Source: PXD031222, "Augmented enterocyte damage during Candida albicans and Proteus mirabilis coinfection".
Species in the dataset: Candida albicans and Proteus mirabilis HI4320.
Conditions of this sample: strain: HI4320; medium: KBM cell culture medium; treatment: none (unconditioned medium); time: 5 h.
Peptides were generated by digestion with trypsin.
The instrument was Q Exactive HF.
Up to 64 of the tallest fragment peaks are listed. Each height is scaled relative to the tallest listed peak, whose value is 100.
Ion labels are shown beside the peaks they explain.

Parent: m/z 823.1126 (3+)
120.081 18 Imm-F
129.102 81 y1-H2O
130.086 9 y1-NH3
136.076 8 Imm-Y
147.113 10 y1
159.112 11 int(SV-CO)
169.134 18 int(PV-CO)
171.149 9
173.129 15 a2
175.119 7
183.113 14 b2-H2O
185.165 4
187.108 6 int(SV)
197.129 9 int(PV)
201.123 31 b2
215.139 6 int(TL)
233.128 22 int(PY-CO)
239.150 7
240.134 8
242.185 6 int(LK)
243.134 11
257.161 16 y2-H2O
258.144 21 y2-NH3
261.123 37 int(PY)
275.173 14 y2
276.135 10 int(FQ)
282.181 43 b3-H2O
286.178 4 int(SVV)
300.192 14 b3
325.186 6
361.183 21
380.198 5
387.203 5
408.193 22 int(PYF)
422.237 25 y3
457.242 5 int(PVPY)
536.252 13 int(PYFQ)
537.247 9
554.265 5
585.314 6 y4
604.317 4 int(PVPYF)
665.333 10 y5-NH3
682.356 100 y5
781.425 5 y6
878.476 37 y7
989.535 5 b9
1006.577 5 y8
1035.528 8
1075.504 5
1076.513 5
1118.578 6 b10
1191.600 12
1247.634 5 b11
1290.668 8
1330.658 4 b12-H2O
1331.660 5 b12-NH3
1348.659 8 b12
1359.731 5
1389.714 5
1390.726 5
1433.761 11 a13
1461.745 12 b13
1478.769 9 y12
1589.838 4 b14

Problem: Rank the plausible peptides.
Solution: ISVVGVYRDEETLKPVPYFQK
Probability correct: 99%
Lower-ranked matches: none

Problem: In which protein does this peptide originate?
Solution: Uracil phosphoribosyltransferase (upp, B4EY88, Proteus mirabilis), residues 96 to 116.